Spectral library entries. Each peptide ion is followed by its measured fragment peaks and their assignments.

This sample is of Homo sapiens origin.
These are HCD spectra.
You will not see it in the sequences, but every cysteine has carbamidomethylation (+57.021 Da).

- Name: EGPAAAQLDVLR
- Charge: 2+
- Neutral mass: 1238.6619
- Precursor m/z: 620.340
│ m/z (Th) │ norm. int. │ ion │
│ 110.071 │ 2 │  │
│ 115.087 │ 4 │ int AA-28 │
│ 116.070 │ 5 │  │
│ 120.080 │ 3 │  │
│ 127.087 │ 3 │ int GP-28 │
│ 129.102 │ 6 │  │
│ 130.086 │ 3 │  │
│ 141.102 │ 12 │ int PA-28 │
│ 143.081 │ 3 │ int AA │
│ 147.112 │ 4 │  │
│ 155.081 │ 4 │ int GP │
│ 169.060 │ 3 │ b2-18 │
│ 169.096 │ 16 │ int PA │
│ 175.118 │ 19 │ y1 │
│ 183.076 │ 3 │  │
│ 187.070 │ 3 │ b2 │
│ 187.107 │ 4 │  │
│ 200.102 │ 3 │ int AQ │
│ 203.121 │ 4 │  │
│ 226.118 │ 6 │ int GPA │
│ 238.118 │ 5 │  │
│ 240.133 │ 11 │ int PAA │
│ 252.107 │ 2 │  │
│ 258.107 │ 4 │  │
│ 264.132 │ 5 │  │
│ 266.112 │ 68 │ b3-18 │
│ 269.160 │ 3 │  │
│ 271.175 │ 4 │ y2-17 │
│ 284.124 │ 4 │ b3 │
│ 288.202 │ 10 │ y2 │
│ 292.128 │ 11 │  │
│ 294.181 │ 6 │  │
│ 297.156 │ 4 │ int GPAA │
│ 309.154 │ 44 │  │
│ 310.135 │ 2 │  │
│ 311.170 │ 4 │ int PAAA │
│ 323.170 │ 4 │  │
│ 327.165 │ 4 │ a4 │
│ 328.188 │ 3 │  │
│ 337.149 │ 62 │ b4-18 │
│ 355.160 │ 3 │ b4 │
│ 363.165 │ 5 │  │
│ 380.191 │ 9 │  │
│ 381.172 │ 3 │  │
│ 387.270 │ 35 │ y3 │
│ 408.186 │ 26 │ b5-18 │
│ 426.197 │ 3 │ b5 │
│ 439.227 │ 3 │ int PAAAQ │
│ 479.224 │ 5 │ b6-18 │
│ 485.271 │ 3 │ y4-17 │
│ 502.296 │ 23 │ y4 │
│ 527.302 │ 7 │ y10^2+ │
│ 615.380 │ 31 │ y5 │
│ 661.362 │ 4 │  │
│ 725.429 │ 8 │ y6-18 │
│ 726.414 │ 13 │ y6-17 │
│ 743.438 │ 41 │ y6 │
│ 755.415 │ 2 │  │
│ 779.436 │ 4 │  │
│ 797.450 │ 2 │ y7-17 │
│ 814.475 │ 100 │ y7 │
│ 868.489 │ 2 │ y8-17 │
│ 885.512 │ 64 │ y8 │
│ 956.548 │ 18 │ y9 │
ID confidence: 90%

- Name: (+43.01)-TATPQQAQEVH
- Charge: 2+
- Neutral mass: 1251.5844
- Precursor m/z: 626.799
│ m/z (Th) │ norm. int. │ ion │
│ 198.087 │ 56 │ b2-18 │
│ 216.097 │ 17 │ b2 │
│ 226.118 │ 16 │ int PQ │
│ 228.134 │ 6 │  │
│ 246.144 │ 7 │  │
│ 255.145 │ 10 │ y2 │
│ 263.153 │ 6 │  │
│ 271.139 │ 13 │  │
│ 274.139 │ 7 │  │
│ 289.150 │ 14 │ a3 │
│ 291.148 │ 9 │  │
│ 317.145 │ 19 │ b3 │
│ 354.176 │ 14 │ int PQQ │
│ 384.187 │ 7 │ y3 │
│ 411.199 │ 5 │ y7-18^2+ │
│ 425.214 │ 6 │ int PQQA │
│ 460.217 │ 11 │ y8-17^2+ │
│ 468.729 │ 77 │ y8^2+ │
│ 481.777 │ 12 │  │
│ 510.247 │ 8 │ y9-18^2+ │
│ 512.245 │ 6 │ y4 │
│ 519.253 │ 15 │ y9^2+ │
│ 545.766 │ 9 │ y10-18^2+ │
│ 553.274 │ 7 │ int PQQAQ │
│ 556.276 │ 5 │  │
│ 569.341 │ 4 │  │
│ 583.283 │ 18 │ y5 │
│ 596.290 │ 7 │  │
│ 596.786 │ 11 │  │
│ 602.296 │ 4 │  │
│ 604.786 │ 4 │  │
│ 608.353 │ 16 │  │
│ 609.266 │ 4 │  │
│ 617.788 │ 6 │ parent-18^2+ │
│ 665.289 │ 4 │  │
│ 679.392 │ 9 │  │
│ 682.314 │ 14 │ int PQQAQE │
│ 693.325 │ 4 │ y6-18 │
│ 694.314 │ 9 │ y6-17 │
│ 711.339 │ 14 │ y6 │
│ 764.359 │ 5 │  │
│ 781.383 │ 22 │  │
│ 821.396 │ 5 │ y7-18 │
│ 822.373 │ 6 │ y7-17 │
│ 829.459 │ 8 │  │
│ 833.405 │ 5 │  │
│ 839.400 │ 6 │ y7 │
│ 865.501 │ 4 │  │
│ 918.436 │ 5 │ y8-18 │
│ 919.425 │ 6 │ y8-17 │
│ 936.451 │ 100 │ y8 │
│ 962.544 │ 33 │  │
│ 964.450 │ 5 │  │
│ 966.426 │ 4 │  │
│ 1037.494 │ 7 │ y9 │
│ 1055.505 │ 5 │  │
│ 1073.572 │ 5 │  │
│ 1087.487 │ 4 │  │
│ 1091.591 │ 18 │  │
│ 1093.493 │ 15 │  │
│ 1095.485 │ 12 │  │
│ 1103.505 │ 4 │  │
│ 1124.589 │ 10 │  │
│ 1128.443 │ 9 │  │
ID confidence: 99%

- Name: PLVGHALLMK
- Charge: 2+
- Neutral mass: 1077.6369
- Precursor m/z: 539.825
│ m/z (Th) │ norm. int. │ ion │
│ 110.072 │ 5 │ immonium H │
│ 129.102 │ 17 │ y1-18 │
│ 130.086 │ 16 │ y1-17 │
│ 136.076 │ 4 │  │
│ 143.118 │ 3 │  │
│ 147.113 │ 23 │ y1 │
│ 183.149 │ 100 │ a2 │
│ 185.165 │ 7 │  │
│ 195.088 │ 5 │ int GH │
│ 209.104 │ 3 │ int HA │
│ 211.144 │ 66 │ b2 │
│ 227.067 │ 4 │  │
│ 243.134 │ 5 │  │
│ 260.198 │ 5 │  │
│ 266.125 │ 10 │ int GHA │
│ 278.154 │ 14 │ y2 │
│ 283.049 │ 4 │  │
│ 284.010 │ 7 │  │
│ 294.156 │ 4 │ int VGH │
│ 298.104 │ 3 │  │
│ 298.213 │ 3 │ int ALL │
│ 299.063 │ 4 │  │
│ 300.063 │ 6 │  │
│ 301.060 │ 10 │  │
│ 302.060 │ 5 │  │
│ 304.177 │ 3 │  │
│ 310.212 │ 5 │ b3 │
│ 322.187 │ 4 │ int HAL │
│ 351.167 │ 6 │  │
│ 365.192 │ 6 │ int VGHA │
│ 369.177 │ 7 │  │
│ 379.209 │ 14 │ int GHAL │
│ 391.237 │ 7 │ y3 │
│ 397.170 │ 4 │  │
│ 406.195 │ 7 │  │
│ 418.035 │ 4 │  │
│ 423.258 │ 7 │  │
│ 434.758 │ 3 │ y8^2+ │
│ 435.270 │ 4 │ int HALL │
│ 450.282 │ 4 │  │
│ 464.299 │ 5 │  │
│ 478.278 │ 18 │  │
│ 492.293 │ 22 │  │
│ 504.322 │ 11 │ y4 │
│ 546.341 │ 3 │  │
│ 547.337 │ 3 │  │
│ 552.301 │ 6 │  │
│ 563.368 │ 5 │  │
│ 566.312 │ 3 │  │
│ 573.351 │ 5 │  │
│ 575.351 │ 18 │  │
│ 576.346 │ 5 │  │
│ 591.362 │ 21 │  │
│ 623.334 │ 12 │  │
│ 665.386 │ 18 │  │
│ 688.415 │ 11 │ b7 │
│ 704.438 │ 3 │  │
│ 712.419 │ 10 │ y6 │
│ 722.403 │ 18 │  │
│ 764.456 │ 5 │  │
│ 769.439 │ 42 │ y7 │
│ 801.499 │ 11 │ b8 │
│ 868.508 │ 41 │ y8 │
│ 981.591 │ 10 │ y9 │
ID confidence: 99%

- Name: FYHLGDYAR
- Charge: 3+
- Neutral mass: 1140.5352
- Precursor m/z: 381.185
│ m/z (Th) │ norm. int. │ ion │
│ 110.071 │ 18 │ immonium H │
│ 110.078 │ 1 │  │
│ 119.049 │ 1 │  │
│ 120.081 │ 100 │ immonium F │
│ 129.102 │ 2 │  │
│ 136.075 │ 20 │ immonium Y │
│ 138.066 │ 2 │  │
│ 143.117 │ 2 │  │
│ 158.092 │ 3 │ y1-17 │
│ 166.061 │ 8 │  │
│ 173.128 │ 13 │  │
│ 175.118 │ 14 │ y1 │
│ 201.123 │ 2 │  │
│ 223.155 │ 4 │ int HL-28 │
│ 228.112 │ 5 │  │
│ 229.128 │ 2 │ y2-17 │
│ 235.107 │ 1 │ int YA │
│ 246.155 │ 19 │ y2 │
│ 251.150 │ 5 │ int HL │
│ 273.132 │ 9 │ int YH-28 │
│ 283.142 │ 2 │ a2 │
│ 284.101 │ 12 │  │
│ 301.128 │ 52 │ int YH │
│ 305.989 │ 1 │  │
│ 336.119 │ 1 │ int GDY │
│ 379.199 │ 1 │  │
│ 407.202 │ 2 │ y7-18^2+ │
│ 409.218 │ 31 │ y3 │
│ 414.212 │ 10 │ int YHL │
│ 416.207 │ 27 │ y7^2+ │
│ 421.702 │ 1 │  │
│ 423.196 │ 2 │ int HLGD │
│ 430.186 │ 2 │ b3-18 │
│ 448.197 │ 12 │ b3 │
│ 480.223 │ 6 │  │
│ 488.733 │ 5 │ y8-18^2+ │
│ 489.224 │ 2 │ y8-17^2+ │
│ 497.739 │ 13 │ y8^2+ │
│ 524.244 │ 8 │ y4 │
│ 551.331 │ 2 │  │
│ 563.324 │ 10 │  │
│ 581.266 │ 38 │ y5 │
│ 586.259 │ 5 │  │
│ 676.334 │ 2 │ y6-18 │
│ 677.321 │ 1 │ y6-17 │
│ 694.097 │ 1 │  │
│ 694.349 │ 53 │ y6 │
│ 711.361 │ 1 │  │
│ 734.328 │ 1 │  │
│ 862.572 │ 1 │  │
│ 871.923 │ 1 │  │
│ 1146.694 │ 1 │  │
ID confidence: 99%

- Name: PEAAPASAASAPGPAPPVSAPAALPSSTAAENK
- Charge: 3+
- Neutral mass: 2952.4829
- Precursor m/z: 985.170
│ m/z (Th) │ norm. int. │ ion │
│ 169.097 │ 6 │ int AP │
│ 240.134 │ 17 │ int AAP │
│ 266.186 │ 4 │  │
│ 294.181 │ 19 │ int PPV │
│ 295.178 │ 6 │  │
│ 298.139 │ 4 │ b3 │
│ 323.170 │ 19 │ int APGP │
│ 325.221 │ 4 │  │
│ 353.217 │ 11 │ int PAAL │
│ 363.202 │ 15 │ int PAPP │
│ 369.177 │ 20 │ b4 │
│ 381.212 │ 6 │ int PPVS │
│ 390.199 │ 5 │ y3 │
│ 398.201 │ 6 │ int PASAA │
│ 434.238 │ 16 │  │
│ 452.249 │ 17 │ int PPVSA │
│ 453.246 │ 4 │  │
│ 467.221 │ 4 │  │
│ 509.237 │ 4 │  │
│ 515.247 │ 5 │ y5-17 │
│ 538.261 │ 10 │  │
│ 560.355 │ 14 │  │
│ 616.342 │ 14 │  │
│ 624.303 │ 5 │ b7 │
│ 628.827 │ 10 │ y13^2+ │
│ 629.328 │ 11 │ y13^2+ 13C │
│ 691.367 │ 6 │  │
│ 695.336 │ 5 │ b8 │
│ 703.377 │ 6 │  │
│ 721.363 │ 4 │  │
│ 756.398 │ 12 │  │
│ 766.375 │ 6 │ b9 │
│ 774.405 │ 12 │  │
│ 804.455 │ 11 │  │
│ 835.406 │ 5 │ b10-18 │
│ 845.945 │ 4 │ y18-17^2+ │
│ 853.404 │ 13 │ b10 │
│ 854.448 │ 100 │ y18^2+ │
│ 878.445 │ 6 │  │
│ 898.461 │ 4 │  │
│ 899.503 │ 4 │  │
│ 904.435 │ 93 │ y9 │
│ 906.433 │ 26 │ b11-18 │
│ 924.442 │ 42 │ b11 │
│ 942.499 │ 6 │  │
│ 1013.534 │ 10 │  │
│ 1015.531 │ 31 │ y22^2+ │
│ 1017.518 │ 20 │ y10 │
│ 1018.537 │ 6 │  │
│ 1051.546 │ 6 │  │
│ 1062.050 │ 10 │  │
│ 1088.561 │ 12 │ y11 │
│ 1118.886 │ 4 │  │
│ 1228.600 │ 13 │ b15-18 │
│ 1246.606 │ 72 │ b15 │
│ 1256.649 │ 89 │ y13 │
│ 1327.687 │ 11 │ y14 │
│ 1414.711 │ 23 │ y15 │
│ 1577.482 │ 4 │  │
│ 1610.824 │ 11 │ y17 │
│ 1611.854 │ 5 │  │
│ 1697.828 │ 5 │ b20 │
│ 1698.855 │ 11 │  │
│ 1707.895 │ 13 │ y18 │
ID confidence: 99%

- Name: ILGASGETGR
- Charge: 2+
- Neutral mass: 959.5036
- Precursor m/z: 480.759
│ m/z (Th) │ norm. int. │ ion │
│ 110.072 │ 1 │  │
│ 120.081 │ 6 │  │
│ 129.103 │ 6 │  │
│ 130.087 │ 1 │  │
│ 136.076 │ 3 │  │
│ 147.113 │ 5 │  │
│ 158.093 │ 1 │ y1-17 │
│ 159.113 │ 1 │  │
│ 171.113 │ 4 │ int LG │
│ 175.120 │ 5 │ y1 │
│ 183.113 │ 1 │  │
│ 187.108 │ 3 │  │
│ 188.071 │ 1 │  │
│ 199.181 │ 45 │ a2 │
│ 221.993 │ 8 │  │
│ 227.176 │ 13 │ b2 │
│ 242.150 │ 1 │ int LGA │
│ 249.161 │ 1 │  │
│ 284.198 │ 7 │ b3 │
│ 288.204 │ 1 │  │
│ 294.182 │ 8 │  │
│ 333.189 │ 6 │ y3 │
│ 358.669 │ 1 │ y8-18^2+ │
│ 400.236 │ 3 │  │
│ 424.217 │ 1 │ y9^2+ │
│ 436.258 │ 5 │  │
│ 497.834 │ 12 │  │
│ 519.253 │ 7 │ y5 │
│ 606.286 │ 17 │ y6 │
│ 677.323 │ 8 │ y7 │
│ 716.333 │ 3 │ y8-18 │
│ 717.321 │ 3 │ y8-17 │
│ 732.366 │ 1 │  │
│ 734.344 │ 100 │ y8 │
│ 847.429 │ 19 │ y9 │
ID confidence: 99%